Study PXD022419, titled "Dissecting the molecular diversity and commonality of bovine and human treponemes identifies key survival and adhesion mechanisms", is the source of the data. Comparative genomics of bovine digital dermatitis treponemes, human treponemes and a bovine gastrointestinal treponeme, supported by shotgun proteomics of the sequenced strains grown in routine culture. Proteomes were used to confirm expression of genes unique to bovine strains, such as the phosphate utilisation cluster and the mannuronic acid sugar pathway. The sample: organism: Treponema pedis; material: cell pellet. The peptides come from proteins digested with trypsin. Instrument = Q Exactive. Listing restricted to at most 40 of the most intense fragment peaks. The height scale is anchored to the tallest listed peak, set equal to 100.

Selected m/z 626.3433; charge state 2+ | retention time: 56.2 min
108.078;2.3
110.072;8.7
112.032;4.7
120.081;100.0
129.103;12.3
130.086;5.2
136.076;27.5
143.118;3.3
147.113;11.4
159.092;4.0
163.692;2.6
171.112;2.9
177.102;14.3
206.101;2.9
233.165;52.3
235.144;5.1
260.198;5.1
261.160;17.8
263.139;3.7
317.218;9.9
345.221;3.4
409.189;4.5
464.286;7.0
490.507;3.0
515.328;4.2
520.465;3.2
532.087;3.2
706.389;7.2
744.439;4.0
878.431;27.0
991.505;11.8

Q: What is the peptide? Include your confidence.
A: IFLGDGNAFGLK
Probability correct: 99%

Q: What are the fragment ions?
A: immonium F = 120.081 | y1-H2O = 129.103 | y1-NH3 = 130.086 | internal LG-CO = 143.118 | y1 = 147.113 | internal LG = 171.112 | a2 = 233.165 | y2 = 260.198 | b2 = 261.160 | y3 = 317.218 | y4 = 464.286 | y7 = 706.389 | y9 = 878.431

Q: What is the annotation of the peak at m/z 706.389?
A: m/z 706.389 is assigned as y7, that is, the last 7 residues (GNAFGLK), charge 1+.

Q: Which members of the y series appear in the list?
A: y1, y2, y3, y4, y7 and y9.

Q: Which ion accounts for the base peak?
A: The signal at m/z 120.081 is annotated immonium F: the immonium ion of phenylalanine.